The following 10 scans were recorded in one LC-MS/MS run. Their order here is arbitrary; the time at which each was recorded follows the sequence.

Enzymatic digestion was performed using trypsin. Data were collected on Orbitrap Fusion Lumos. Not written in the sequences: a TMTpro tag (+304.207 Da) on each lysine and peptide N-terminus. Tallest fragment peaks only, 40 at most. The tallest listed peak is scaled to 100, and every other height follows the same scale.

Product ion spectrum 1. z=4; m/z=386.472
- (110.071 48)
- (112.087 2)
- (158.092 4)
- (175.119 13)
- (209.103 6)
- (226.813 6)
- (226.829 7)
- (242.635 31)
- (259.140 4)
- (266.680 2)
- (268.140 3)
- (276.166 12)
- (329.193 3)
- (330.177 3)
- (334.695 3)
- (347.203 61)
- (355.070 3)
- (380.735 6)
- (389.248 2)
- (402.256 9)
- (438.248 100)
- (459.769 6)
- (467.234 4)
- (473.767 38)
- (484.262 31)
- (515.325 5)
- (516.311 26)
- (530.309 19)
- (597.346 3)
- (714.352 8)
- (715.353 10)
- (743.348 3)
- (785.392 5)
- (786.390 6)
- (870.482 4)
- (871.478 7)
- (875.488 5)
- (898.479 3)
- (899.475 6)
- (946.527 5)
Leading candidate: ARVEDALHATR
Posterior probability: 0.99
Marked peaks: {"438.248": "b5++", "347.203": "y3+", "110.071": "H immonium", "473.767": "b6++", "484.262": "y4+", "242.635": "y4++", "530.309": "b7++", "175.119": "y1+", "276.166": "y2+", "380.735": "b4++", "209.103": "internal HA", "946.527": "b6+", "875.488": "b5+", "515.325": "b2-NH3+", "259.140": "y2-NH3+", "467.234": "y4-NH3+", "158.092": "y1-NH3+", "330.177": "y3-NH3+", "597.346": "y5+", "334.695": "y6++", "329.193": "y3-H2O+", "266.680": "b2++", "112.087": "R-NH3 immonium"}
tR = 39.7 min

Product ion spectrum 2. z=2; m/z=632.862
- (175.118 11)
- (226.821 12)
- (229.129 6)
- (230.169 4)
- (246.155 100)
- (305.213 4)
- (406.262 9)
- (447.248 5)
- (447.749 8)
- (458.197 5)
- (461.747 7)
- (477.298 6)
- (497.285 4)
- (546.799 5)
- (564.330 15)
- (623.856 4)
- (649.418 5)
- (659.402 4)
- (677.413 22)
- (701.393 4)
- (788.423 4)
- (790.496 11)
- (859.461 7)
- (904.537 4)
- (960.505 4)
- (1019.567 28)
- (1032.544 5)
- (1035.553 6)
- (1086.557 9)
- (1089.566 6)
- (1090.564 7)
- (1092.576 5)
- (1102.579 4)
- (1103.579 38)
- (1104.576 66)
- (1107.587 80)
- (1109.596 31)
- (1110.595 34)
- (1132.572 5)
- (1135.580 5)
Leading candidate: TASLINDAR
Posterior probability: 0.99
Marked peaks: {"246.155": "y2+", "1019.567": "b7+", "677.413": "b4+", "564.330": "b3+", "790.496": "b5+", "175.118": "y1+", "406.262": "b1+", "859.461": "y8+", "229.129": "y2-NH3+", "477.298": "b2+", "649.418": "a4+", "458.197": "y4-NH3+", "659.402": "b4-H2O+", "623.856": "precursor-H2O++", "788.423": "y7+", "904.537": "b6+", "701.393": "y6+", "305.213": "tag ion"}
tR = 50.0 min

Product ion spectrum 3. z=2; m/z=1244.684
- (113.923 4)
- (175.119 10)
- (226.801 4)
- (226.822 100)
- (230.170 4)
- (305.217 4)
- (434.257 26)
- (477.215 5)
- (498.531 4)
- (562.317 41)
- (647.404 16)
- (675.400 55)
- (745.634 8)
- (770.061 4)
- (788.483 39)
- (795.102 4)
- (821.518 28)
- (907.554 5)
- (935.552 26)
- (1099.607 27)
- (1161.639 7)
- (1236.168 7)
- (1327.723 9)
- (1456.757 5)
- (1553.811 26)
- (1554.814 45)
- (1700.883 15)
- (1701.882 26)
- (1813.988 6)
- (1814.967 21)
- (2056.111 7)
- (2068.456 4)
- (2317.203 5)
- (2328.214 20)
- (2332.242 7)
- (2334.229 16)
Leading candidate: EQIIFPEIDYDKVDR
Posterior probability: 0.99
Marked peaks: {"675.400": "b3+", "1554.814": "y10+ 13C", "562.317": "b2+", "788.483": "b4+", "821.518": "y4+", "1099.607": "y6+", "1553.811": "y10+", "434.257": "b1+", "935.552": "b5+", "1701.882": "y11+ 13C", "647.404": "a3+", "1700.883": "y11+", "175.119": "y1+", "1327.723": "y8+", "1161.639": "b7+", "1236.168": "precursor-NH3++", "1456.757": "y9+", "907.554": "a5+", "305.217": "tag ion"}
tR = 79.6 min

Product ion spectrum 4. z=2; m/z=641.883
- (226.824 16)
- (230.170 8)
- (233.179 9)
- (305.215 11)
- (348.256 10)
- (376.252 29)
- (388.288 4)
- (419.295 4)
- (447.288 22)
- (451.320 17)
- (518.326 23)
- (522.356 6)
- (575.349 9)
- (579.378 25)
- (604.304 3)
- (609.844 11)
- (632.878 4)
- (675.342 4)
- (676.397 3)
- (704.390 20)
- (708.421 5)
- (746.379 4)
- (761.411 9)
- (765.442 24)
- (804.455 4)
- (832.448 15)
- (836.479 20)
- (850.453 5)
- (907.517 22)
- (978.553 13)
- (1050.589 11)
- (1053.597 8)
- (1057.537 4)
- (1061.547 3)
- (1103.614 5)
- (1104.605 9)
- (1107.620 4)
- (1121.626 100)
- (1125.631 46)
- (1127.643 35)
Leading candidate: AAAGEGAK
Posterior probability: 0.99
Marked peaks: {"376.252": "b1+", "579.378": "y3+", "765.442": "y5+", "518.326": "b3+", "907.517": "y7+", "447.288": "b2+", "836.479": "y6+", "704.390": "b5+", "451.320": "y1+", "832.448": "b7+", "305.215": "tag ion", "348.256": "a1+", "575.349": "b4+", "761.411": "b6+", "522.356": "y2+", "708.421": "y4+", "419.295": "a2+", "804.455": "a7+", "632.878": "precursor-H2O++", "676.397": "a5+"}
tR = 33.8 min

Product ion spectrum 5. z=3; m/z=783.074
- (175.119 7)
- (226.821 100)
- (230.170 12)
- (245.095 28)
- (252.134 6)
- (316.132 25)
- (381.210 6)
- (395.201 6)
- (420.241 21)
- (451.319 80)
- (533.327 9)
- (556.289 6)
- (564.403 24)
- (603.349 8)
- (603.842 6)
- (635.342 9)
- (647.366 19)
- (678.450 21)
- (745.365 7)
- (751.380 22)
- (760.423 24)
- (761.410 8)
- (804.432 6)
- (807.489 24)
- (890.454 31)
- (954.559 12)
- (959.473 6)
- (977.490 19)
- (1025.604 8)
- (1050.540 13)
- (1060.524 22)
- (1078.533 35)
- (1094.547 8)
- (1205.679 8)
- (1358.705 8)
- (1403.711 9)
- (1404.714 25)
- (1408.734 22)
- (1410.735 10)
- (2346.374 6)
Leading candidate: DLNNESTPM(+15.99)AFENIK
Posterior probability: 0.99
Marked peaks: {"451.319": "y1+", "1078.533": "b7+", "890.454": "b5+", "245.095": "internal PM(+15.99)", "316.132": "internal PM(+15.99)A", "807.489": "y4+", "564.403": "y2+", "1060.524": "b7-H2O+", "678.450": "y3+", "420.241": "b1+", "977.490": "b6+", "647.366": "b3+", "1050.540": "a7+", "954.559": "y5+", "533.327": "b2+", "635.342": "y8++", "761.410": "b4+", "1025.604": "y6+", "603.349": "y8-CH4SO++", "1205.679": "y8-CH4SO+", "959.473": "b6-H2O+"}
tR = 66.6 min

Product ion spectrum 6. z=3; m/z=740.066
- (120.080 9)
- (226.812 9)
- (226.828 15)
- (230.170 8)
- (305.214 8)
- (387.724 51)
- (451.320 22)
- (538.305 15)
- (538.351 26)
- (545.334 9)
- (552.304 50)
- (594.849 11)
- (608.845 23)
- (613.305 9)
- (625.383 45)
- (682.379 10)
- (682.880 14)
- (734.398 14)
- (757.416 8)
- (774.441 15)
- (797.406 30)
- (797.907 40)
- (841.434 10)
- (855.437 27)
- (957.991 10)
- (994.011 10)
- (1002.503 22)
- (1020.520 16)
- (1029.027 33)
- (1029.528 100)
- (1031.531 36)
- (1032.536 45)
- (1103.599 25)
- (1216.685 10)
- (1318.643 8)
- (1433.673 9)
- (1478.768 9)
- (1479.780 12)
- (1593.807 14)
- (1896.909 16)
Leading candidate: TRPDLSEIFDDSSK
Posterior probability: 0.99
Marked peaks: {"387.724": "b4++", "552.304": "b7++", "625.383": "y3+", "797.907": "b11++ 13C", "797.406": "b11++", "855.437": "y5+", "538.351": "y2+", "1103.599": "b7+", "608.845": "b8++", "1002.503": "y6+", "451.320": "y1+", "774.441": "b4+", "682.880": "b9++ 13C", "1593.807": "b11+", "1479.780": "b10+ 13C", "1216.685": "b8+", "682.379": "b9++", "120.080": "F immonium", "545.334": "b2-NH3+", "1478.768": "b10+", "305.214": "tag ion", "757.416": "b4-NH3+"}
tR = 71.8 min

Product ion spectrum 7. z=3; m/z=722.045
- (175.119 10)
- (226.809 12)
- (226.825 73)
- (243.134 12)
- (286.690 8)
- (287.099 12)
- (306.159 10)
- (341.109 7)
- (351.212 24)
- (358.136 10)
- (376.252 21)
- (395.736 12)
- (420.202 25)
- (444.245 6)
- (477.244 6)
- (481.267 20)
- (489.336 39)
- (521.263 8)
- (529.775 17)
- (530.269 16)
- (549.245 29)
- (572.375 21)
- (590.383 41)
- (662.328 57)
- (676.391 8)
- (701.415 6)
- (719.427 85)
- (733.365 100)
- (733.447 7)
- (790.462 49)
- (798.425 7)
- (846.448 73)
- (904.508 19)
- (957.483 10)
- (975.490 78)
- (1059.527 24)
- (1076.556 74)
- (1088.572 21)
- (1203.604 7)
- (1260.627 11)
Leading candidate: ALTEANGDIELAIENMR
Posterior probability: 0.99
Marked peaks: {"733.365": "y6+", "719.427": "b4+", "975.490": "y8+", "1076.556": "b8+", "846.448": "y7+", "662.328": "y5+", "790.462": "b5+", "590.383": "b3+", "489.336": "b2+", "549.245": "y4+", "420.202": "y3+", "1059.527": "b8-NH3+", "1088.572": "y9+", "572.375": "b3-H2O+", "376.252": "b1+", "904.508": "b6+", "243.134": "internal IE", "287.099": "internal NGD", "1260.627": "y11+", "306.159": "y2+", "175.119": "y1+", "957.483": "y8-H2O+", "358.136": "internal ANGD", "1203.604": "y10+", "701.415": "b4-H2O+"}
tR = 85.7 min

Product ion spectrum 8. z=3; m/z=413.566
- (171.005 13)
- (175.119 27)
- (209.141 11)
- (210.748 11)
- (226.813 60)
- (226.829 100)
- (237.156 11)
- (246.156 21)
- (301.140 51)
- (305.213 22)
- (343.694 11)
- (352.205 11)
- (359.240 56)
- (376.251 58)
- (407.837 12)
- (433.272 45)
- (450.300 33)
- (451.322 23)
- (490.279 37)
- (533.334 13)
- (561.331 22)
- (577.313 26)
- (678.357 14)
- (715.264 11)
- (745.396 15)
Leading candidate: AGQTSMIAR
Posterior probability: 0.99
Marked peaks: {"376.251": "b1+", "359.240": "y3+", "433.272": "b2+", "490.279": "y4+", "175.119": "y1+", "577.313": "y5+", "561.331": "b3+", "305.213": "tag ion", "246.156": "y2+", "678.357": "y6+", "533.334": "a3+"}
tR = 39.8 min

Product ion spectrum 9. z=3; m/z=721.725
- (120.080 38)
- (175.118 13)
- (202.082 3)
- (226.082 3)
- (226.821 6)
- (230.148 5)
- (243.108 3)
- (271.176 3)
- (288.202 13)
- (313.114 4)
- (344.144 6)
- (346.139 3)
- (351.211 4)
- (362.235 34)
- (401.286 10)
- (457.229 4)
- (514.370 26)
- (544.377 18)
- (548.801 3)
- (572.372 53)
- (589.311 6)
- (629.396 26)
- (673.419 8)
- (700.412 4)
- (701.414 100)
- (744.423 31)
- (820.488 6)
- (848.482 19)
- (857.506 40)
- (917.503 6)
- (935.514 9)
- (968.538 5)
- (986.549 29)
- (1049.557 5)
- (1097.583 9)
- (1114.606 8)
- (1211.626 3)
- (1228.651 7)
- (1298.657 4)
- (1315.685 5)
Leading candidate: GPIEFSNQELDDLIIR
Posterior probability: 0.99
Marked peaks: {"701.414": "b4+", "572.372": "b3+", "857.506": "y7+", "120.080": "F immonium", "362.235": "b1+", "744.423": "y6+", "986.549": "y8+", "514.370": "y4+", "629.396": "y5+", "848.482": "b5+", "544.377": "a3+", "175.118": "y1+", "288.202": "y2+", "401.286": "y3+", "1097.583": "y9-NH3+", "935.514": "b6+", "673.419": "a4+", "1114.606": "y9+", "1228.651": "y10+", "344.144": "internal LDD", "820.488": "a5+", "917.503": "b6-H2O+", "968.538": "y8-H2O+", "1315.685": "y11+", "1049.557": "b7+", "1298.657": "y11-NH3+", "457.229": "internal LDDL", "243.108": "internal NQ", "1211.626": "y10-NH3+", "548.801": "y9-H2O++", "271.176": "y2-NH3+", "202.082": "internal SN"}
tR = 87.7 min

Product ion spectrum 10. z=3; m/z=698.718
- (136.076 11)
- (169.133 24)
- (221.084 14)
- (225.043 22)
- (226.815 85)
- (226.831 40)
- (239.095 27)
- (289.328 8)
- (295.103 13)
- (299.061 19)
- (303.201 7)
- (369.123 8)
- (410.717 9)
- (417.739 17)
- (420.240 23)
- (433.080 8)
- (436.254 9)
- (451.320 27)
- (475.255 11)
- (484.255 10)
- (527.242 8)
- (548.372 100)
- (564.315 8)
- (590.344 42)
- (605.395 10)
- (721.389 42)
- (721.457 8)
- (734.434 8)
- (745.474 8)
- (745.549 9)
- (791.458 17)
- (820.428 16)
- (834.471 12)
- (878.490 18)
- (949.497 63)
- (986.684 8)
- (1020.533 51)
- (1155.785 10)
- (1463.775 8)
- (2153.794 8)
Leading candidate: GIDMLDAPVSGGEPK
Posterior probability: 0.95
Marked peaks: {"548.372": "y2+", "949.497": "b6+", "1020.533": "b7+", "590.344": "b3+", "721.389": "b4+", "451.320": "y1+", "878.490": "y6+", "791.458": "y5+", "834.471": "b5+", "527.242": "internal PVSGGE", "734.434": "y4+"}
tR = 73.1 min